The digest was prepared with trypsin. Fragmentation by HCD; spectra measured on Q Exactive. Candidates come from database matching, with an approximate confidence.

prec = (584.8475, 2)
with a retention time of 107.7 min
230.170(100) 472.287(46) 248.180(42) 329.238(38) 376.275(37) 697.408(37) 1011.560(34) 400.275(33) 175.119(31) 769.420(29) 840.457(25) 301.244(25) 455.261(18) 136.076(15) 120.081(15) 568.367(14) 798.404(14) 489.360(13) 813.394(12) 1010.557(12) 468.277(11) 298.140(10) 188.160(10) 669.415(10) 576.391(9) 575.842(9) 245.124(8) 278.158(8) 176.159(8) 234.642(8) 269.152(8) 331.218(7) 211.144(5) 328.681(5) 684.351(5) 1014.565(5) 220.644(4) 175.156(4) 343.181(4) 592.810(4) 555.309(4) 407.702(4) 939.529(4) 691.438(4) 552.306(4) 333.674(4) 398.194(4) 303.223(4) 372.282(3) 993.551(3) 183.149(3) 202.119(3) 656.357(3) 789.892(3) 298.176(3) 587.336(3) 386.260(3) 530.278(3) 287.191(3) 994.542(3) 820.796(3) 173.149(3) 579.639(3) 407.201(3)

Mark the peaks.
ion	m/z
y1	175.119
y4	472.287
y7	769.420
y8	840.457
b1	329.238
b2	400.275
b4	568.367
b5	697.408
y2-NH3	245.124
y4-NH3	455.261
a1	301.244
a2	372.282
a5	669.415
precursor-H2O^2+	575.842
internal-PAE	298.140
internal-PLS	298.176
intact tag	230.170

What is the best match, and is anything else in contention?
[TMT6plex]-VAPAEPLSR (confident, 98%)
Looks chimeric with: [TMT6plex]-THSEEFTNSLK[TMT6plex]/3 at m/z 584.32, with y1 376.275, b2 468.277, y2 489.360, b3 555.309, y3 576.391, b4 684.351, b5 813.394